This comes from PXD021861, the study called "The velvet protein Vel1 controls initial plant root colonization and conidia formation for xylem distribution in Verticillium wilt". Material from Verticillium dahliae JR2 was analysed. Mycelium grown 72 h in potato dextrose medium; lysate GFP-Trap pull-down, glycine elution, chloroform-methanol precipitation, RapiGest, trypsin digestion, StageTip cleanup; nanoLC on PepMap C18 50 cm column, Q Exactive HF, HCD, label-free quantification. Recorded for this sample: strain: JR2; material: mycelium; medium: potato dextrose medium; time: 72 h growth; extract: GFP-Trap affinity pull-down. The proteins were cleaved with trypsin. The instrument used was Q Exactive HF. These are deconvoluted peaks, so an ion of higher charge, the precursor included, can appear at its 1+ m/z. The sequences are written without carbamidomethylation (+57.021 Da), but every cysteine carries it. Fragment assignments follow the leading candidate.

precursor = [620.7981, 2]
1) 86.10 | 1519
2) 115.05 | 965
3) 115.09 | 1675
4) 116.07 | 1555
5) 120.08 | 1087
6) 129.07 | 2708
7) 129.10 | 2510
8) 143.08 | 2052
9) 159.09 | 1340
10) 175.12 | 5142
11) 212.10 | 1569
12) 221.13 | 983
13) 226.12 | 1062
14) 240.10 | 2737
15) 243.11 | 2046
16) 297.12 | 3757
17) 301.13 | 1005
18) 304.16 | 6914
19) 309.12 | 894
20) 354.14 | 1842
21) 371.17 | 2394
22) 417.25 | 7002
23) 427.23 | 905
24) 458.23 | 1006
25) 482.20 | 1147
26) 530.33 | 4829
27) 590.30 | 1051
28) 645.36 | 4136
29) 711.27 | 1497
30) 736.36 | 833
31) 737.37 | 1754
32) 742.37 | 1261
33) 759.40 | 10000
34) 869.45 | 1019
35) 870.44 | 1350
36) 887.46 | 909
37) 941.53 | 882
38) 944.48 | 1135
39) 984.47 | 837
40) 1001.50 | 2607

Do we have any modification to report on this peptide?
Yes, the following: cyclisation to pyroglutamate on the N-terminus.

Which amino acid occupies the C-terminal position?
Arginine, i.e. R.

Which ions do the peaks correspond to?
175.12 y(1), 304.16 y(2), 417.25 y(3), 530.33 y(4), 645.36 y(5), 759.40 y(6), 887.46 y(7), 944.48 y(8), 1001.50 y(9), 240.10 b(2), 297.12 b(3), 354.14 b(4), 482.20 b(5), 711.27 b(7), 742.37 y(6)-NH3, 869.45 y(7)-H2O, 870.44 y(7)-NH3, 984.47 y(9)-NH3, 212.10 a(2), 115.05 internal GG, 243.11 internal QN, 371.17 internal QGGQ, 86.10 imm L/I

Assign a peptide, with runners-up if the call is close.
(pyro)-QQGGQNDLIER
Estimated confidence: confident, 99%

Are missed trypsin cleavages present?
None present.

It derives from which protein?
Adenylosuccinate lyase (BJF96_g2823, A0AA44WLV3), residues 414 to 424 (shared; other genes: 1).

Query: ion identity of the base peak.
At m/z 759.40: y(6), corresponding to the last 6 residues (NDLIER), charge 1+.

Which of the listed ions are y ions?
y1, y2, y3, y4, y5, y6, y7, y8 and y9.